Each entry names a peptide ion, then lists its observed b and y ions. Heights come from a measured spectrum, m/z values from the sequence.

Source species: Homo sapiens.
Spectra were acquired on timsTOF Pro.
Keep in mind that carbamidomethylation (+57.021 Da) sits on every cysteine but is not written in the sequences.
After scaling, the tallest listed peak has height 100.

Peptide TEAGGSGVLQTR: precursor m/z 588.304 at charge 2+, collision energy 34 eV
359.156 45 b(4)
517.309 52 y(4)
616.378 43 y(5)
659.299 42 b(8)
673.399 68 y(6)
760.431 45 y(7)
817.453 40 y(8)
874.474 100 y(9)
945.511 40 y(10)

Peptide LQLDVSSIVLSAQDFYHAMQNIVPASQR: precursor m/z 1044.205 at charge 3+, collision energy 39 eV
470.261 84 b(4)
558.299 30 y(5)
657.368 69 y(6)
743.393 73 b(7)
757.880 96 y(13)^2
770.452 87 y(7)
856.477 65 b(8)
955.546 66 b(9)
1031.992 99 y(18)^2
1068.630 75 b(10)
1088.534 81 y(19)^2
1138.068 99 y(20)^2
1194.610 42 y(21)^2
1238.126 12 y(22)^2
1281.642 100 y(23)^2
1287.157 12 b(23)^2

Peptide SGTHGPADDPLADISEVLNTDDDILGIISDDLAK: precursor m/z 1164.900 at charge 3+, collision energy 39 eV
648.320 100 y(6)
761.404 87 y(7)
874.488 32 y(8)
931.509 33 y(9)
1044.594 8 y(10)
1347.618 82 b(14)
1366.649 74 b(27)^2

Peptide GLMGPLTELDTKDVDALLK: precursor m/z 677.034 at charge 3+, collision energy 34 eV
501.795 29 y(9)^2
615.851 70 y(11)^2
658.413 58 y(6)
730.896 100 y(13)^2
773.440 48 y(7)
787.438 57 y(14)^2
835.964 75 y(15)^2
864.475 50 y(16)^2
929.995 96 y(17)^2
1002.583 32 y(9)